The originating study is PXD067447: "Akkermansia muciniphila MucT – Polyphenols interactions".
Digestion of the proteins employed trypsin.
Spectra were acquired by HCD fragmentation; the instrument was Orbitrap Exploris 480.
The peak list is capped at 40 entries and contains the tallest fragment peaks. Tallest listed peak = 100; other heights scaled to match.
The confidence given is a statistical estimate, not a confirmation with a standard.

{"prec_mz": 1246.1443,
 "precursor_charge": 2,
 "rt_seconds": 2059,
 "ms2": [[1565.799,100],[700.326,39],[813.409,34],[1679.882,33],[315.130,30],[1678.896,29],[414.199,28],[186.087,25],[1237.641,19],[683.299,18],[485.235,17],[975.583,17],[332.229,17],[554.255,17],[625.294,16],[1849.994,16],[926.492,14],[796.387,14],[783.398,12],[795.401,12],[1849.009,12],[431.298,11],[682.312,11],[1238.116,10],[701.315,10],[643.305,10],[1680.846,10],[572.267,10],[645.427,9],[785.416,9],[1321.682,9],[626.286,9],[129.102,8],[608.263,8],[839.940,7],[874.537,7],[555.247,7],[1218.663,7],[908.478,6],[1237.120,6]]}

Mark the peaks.
y3 at 332.23; y4 at 431.30; y6 at 645.43; y9 at 874.54; y10 at 975.58; y12 at 1218.66; y13 at 1321.68; y15 at 1565.80; y15(2+) at 783.40; y16 at 1678.90; y16(2+) at 839.94; b2 at 186.09; b3 at 315.13; b4 at 414.20; b5 at 485.24; b6 at 572.27; b7 at 643.31; b8 at 700.33; b9 at 813.41; b10 at 926.49; y1-H2O at 129.10; b6-H2O at 554.26; b6-NH3 at 555.25; b7-H2O at 625.29; b8-H2O at 682.31; b8-NH3 at 683.30; b9-H2O at 795.40; b9-NH3 at 796.39; b10-H2O at 908.48; a9 at 785.42; precursor-NH3(2+) at 1237.64

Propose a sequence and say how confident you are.
NAEVASAGILPFCQDTGTATIVGKK
P(correct): 99%

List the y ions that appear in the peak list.
y3, y4, y6, y9, y10, y12, y13, y15 and y16.

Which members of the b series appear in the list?
b2, b3, b4, b5, b6, b7, b8, b9 and b10.